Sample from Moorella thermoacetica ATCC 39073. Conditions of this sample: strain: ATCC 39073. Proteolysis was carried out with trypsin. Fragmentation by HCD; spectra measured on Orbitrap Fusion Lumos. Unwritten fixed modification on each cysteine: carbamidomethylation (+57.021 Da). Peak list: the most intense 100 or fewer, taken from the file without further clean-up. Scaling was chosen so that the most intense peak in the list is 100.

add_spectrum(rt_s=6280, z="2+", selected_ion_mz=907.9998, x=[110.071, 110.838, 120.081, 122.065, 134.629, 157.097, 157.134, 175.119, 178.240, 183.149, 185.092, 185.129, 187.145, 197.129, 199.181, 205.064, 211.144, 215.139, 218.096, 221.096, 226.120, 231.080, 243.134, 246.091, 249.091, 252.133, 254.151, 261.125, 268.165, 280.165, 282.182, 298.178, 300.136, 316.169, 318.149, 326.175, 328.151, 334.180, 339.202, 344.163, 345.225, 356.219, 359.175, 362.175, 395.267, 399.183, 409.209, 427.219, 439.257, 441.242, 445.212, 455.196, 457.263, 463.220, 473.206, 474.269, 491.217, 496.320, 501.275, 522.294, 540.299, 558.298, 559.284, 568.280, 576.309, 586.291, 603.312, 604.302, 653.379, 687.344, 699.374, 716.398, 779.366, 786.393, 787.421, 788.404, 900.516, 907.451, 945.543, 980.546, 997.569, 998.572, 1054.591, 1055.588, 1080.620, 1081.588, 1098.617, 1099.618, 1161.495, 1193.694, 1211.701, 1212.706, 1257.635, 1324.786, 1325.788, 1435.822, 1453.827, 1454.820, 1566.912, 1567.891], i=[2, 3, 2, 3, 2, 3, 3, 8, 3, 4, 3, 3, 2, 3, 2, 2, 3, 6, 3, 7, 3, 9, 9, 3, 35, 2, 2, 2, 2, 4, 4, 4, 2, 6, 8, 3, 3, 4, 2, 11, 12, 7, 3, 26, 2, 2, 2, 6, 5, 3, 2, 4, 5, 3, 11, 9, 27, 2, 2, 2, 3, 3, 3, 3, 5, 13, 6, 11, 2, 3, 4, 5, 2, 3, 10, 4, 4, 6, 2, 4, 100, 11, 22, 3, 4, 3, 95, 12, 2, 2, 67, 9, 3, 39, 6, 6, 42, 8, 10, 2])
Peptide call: M(+15.99)TIELITPIAIEEGLR
Posterior probability: 0.99
Mods: oxidation on M1 | Molecular formula: C80H139N19O26S | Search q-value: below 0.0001
Peak identities:
997.569 y9
1098.617 y10
1211.701 y11
1453.827 y13
1324.786 y12
249.091 b2
491.217 b4
362.175 b3
586.291 b5-H2O
1099.618 y10+i
345.225 y3
344.163 b3-H2O
604.302 b5
998.572 y9+i
473.206 b4-H2O
1566.912 y14
1212.706 y11+i
231.080 b2-H2O
243.134 int IE
474.269 y4
175.119 y1
1454.820 y13+i
356.219 int IEL
221.096 a2
1435.822 y13-H2O
215.139 int TI
603.312 y5
427.219 b4-CH4SO
1325.788 y12+i
576.309 a5
457.263 int TIEL
716.398 y6
900.516 y8
334.180 a3
282.182 int PIA
699.374 b6-H2O
183.149 int PI-CO
298.178 b3-CH4SO
980.546 y9-NH3
540.299 b5-CH4SO
157.134 int IA-CO
197.129 int TI-H2O
463.220 a4
185.092 b2-CH4SO
211.144 int PI
1081.588 b10-H2O
185.129 int IA
187.145 int TI-CO
1193.694 y11-H2O
395.267 int PIAI